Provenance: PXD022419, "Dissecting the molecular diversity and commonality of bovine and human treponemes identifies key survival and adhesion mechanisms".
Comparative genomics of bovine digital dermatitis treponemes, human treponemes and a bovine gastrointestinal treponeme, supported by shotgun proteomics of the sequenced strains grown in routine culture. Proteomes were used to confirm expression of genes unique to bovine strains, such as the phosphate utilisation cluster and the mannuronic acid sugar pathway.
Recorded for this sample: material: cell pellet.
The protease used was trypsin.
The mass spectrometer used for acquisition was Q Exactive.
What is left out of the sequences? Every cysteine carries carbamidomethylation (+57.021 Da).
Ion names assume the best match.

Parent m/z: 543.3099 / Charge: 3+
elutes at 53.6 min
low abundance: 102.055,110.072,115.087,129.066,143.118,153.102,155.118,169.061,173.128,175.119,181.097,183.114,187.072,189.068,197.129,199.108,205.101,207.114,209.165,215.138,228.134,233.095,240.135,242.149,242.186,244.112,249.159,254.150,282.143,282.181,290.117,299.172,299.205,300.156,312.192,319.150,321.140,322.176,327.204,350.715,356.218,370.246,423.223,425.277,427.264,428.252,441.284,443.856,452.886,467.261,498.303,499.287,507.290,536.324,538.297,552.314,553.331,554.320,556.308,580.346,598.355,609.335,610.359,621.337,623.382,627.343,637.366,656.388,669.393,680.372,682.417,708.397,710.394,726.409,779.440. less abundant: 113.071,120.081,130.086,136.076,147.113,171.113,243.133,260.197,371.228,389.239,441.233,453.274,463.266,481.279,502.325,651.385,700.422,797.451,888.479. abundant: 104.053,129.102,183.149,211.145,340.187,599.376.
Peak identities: y1 at 147.113, y2 at 260.197, y3 at 389.239, y4 at 502.325, y5 at 599.376, y6 at 700.422, y6²⁺ at 350.715, y8 at 888.479, b2 at 187.072, b3 at 300.156, b4 at 428.252, b5 at 499.287, b6 at 598.355, b7 at 669.393, b9 at 797.451, y1-H2O at 129.102, y1-NH3 at 130.086, y2-H2O at 242.186, y3-H2O at 371.228, y6-H2O at 682.417, y11-H2O²⁺ at 556.308, b2-H2O at 169.061, b3-H2O at 282.143, b5-H2O at 481.279, b6-H2O at 580.346, b7-H2O at 651.385, b9-H2O at 779.440, a1 at 102.055, int(AG) at 129.066, int(GL-CO) at 143.118, int(GL) at 171.113, int(TP-H2O) at 181.097, int(PL-CO) at 183.149, int(GM) at 189.068, int(TP) at 199.108, int(MT-CO) at 205.101, int(PL) at 211.145, int(LE-CO) at 215.138, int(MT) at 233.095, int(AVA) at 242.149, int(LE) at 243.133, int(GMT) at 290.117, int(VAAG) at 299.172, int(GLK) at 299.205, int(TPL) at 312.192, int(PLE-H2O) at 322.176, int(PLE) at 340.187, int(LEL) at 356.218, int(GLKA) at 370.246, int(TPLE) at 441.233, int(PLEL) at 453.274, M immonium at 104.053
Likeliest peptide: EGLKAVAAGMTPLELK
Confidence: almost certain
Close rivals: -
Modified residues: none; Molecular formula: C72H126N18O22S; Mass error: +3.9 ppm; Intensity explained: 80%; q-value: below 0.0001; Order not fixed by the main ion series: E1-G2